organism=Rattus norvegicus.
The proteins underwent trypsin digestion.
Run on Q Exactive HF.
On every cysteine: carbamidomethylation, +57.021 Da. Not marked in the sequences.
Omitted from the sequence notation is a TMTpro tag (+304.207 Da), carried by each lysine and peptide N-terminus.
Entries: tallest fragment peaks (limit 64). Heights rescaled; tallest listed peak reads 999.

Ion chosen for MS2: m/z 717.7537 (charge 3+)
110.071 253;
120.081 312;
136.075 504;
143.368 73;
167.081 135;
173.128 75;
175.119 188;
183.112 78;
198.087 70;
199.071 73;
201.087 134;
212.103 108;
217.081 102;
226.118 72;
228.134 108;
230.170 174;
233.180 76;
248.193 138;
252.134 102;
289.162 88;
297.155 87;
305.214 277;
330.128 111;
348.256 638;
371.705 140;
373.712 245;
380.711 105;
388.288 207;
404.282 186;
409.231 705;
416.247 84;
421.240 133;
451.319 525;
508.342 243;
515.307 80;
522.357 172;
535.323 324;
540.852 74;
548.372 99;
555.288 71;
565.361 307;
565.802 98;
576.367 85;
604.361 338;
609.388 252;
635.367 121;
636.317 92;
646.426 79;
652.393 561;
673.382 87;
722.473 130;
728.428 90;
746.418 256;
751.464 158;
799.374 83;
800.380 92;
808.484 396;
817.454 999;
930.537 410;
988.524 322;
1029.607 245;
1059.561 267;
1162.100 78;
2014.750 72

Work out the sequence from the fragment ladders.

The precursor is at m/z 717.7537, its charge is 3+, and its neutral mass is 2150.239 Da.

y-ion series, C-terminus onward, starting at 19.018 (water plus a proton):
y1 451.319: +432.301 = K(+304.21)
y2 508.342: +57.023 = G
y3 565.361: +57.019 = G
y4 652.393: +87.032 = S
y5 751.464: +99.071 = V
y6 808.484: +57.020 = G
Gap between the last y ion and the whole peptide (MH+): 1342.76 = a stretch of undetermined residues

The b-ion series, read from the N-terminus, with a start of 1.007 (one proton):
b1 404.282: +403.275 = V with the terminal +304.21
b2 535.323: +131.041 = M
b4 746.418: +211.095 = tentatively N + P, order unknown
b5 817.454: +71.036 = A
b6 930.537: +113.083 = L/I
b7 1029.607: +99.070 = V

Given the precursor mass, the b ion at 1029.607 and the y ion at 808.484 break bonds that are 314.16 apart: a stretch of undetermined residues

Partial sequence: VM(211.095 Da)ALV(314.16 Da)GVSGGK. L stands for leucine or isoleucine, which have the same mass.

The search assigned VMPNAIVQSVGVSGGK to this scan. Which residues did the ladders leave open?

- PN: calculated 211.096, observed 211.095
- QSV: calculated 314.159, observed 314.16
Total: 2150.238 Da calculated, 2150.239 Da from the precursor.

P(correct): 99%
Ions assigned: 305.214 = intact tag | 404.282 = b1+ | 451.319 = y1+ | 508.342 = y2+ | 535.323 = b2+ | 565.361 = y3+ | 635.367 = y4-NH3+ | 652.393 = y4+ | 746.418 = b4+ | 751.464 = y5+ | 808.484 = y6+ | 817.454 = b5+ | 930.537 = b6+ | 1029.607 = b7+